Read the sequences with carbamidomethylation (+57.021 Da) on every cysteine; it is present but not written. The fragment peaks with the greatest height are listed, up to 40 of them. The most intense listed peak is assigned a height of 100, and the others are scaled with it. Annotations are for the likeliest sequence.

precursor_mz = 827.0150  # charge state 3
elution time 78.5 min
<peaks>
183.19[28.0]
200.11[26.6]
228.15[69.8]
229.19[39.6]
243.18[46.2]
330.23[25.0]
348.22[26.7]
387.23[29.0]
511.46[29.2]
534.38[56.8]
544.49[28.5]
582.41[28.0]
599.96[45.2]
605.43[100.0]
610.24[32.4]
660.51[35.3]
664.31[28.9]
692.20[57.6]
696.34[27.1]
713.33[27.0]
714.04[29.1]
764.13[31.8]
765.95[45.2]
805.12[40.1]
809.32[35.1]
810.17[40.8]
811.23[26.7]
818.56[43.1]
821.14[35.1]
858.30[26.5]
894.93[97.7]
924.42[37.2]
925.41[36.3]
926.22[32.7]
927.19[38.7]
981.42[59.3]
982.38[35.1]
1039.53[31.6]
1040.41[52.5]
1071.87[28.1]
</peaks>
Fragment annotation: y8 = 981.42, b6 = 692.20, y4 = 534.38, y10^2 = 599.96, y7 = 924.42, y8 M+1 = 982.38, prec-18^3 = 821.14, y6 = 764.13, b9 = 1039.53, y3-18 = 387.23, y11^2 or a6 = 664.31, b15^2 or b8-18 = 858.30
Proposed peptide: YACSPLPSYLEGCGCMVEEEK (very likely)
PTMs: only the fixed ones; Elemental formula: C104H159N25O37S4; Calculated monoisotopic mass: 2478.0212 Da; Error: +0.8 ppm; Cleavages seen: 7 of 20; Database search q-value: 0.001; Protein match: Nuclear pore complex protein Nup98-Nup96 (Nup98, Q6PFD9); Location: 1461-1481; Species: Mus musculus; Residues the ladder does not order: Y1-L6, P7-Y9, L10-E11, G12-C13, M16-V17, E18-K21

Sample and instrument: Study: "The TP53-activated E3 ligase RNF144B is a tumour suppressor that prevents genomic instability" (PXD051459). Sample origin: Mus musculus. Digestion of the proteins employed trypsin. Acquisition: HCD on Orbitrap Eclipse. Fragments were measured at unit resolution, so match them within 0.5 m/z.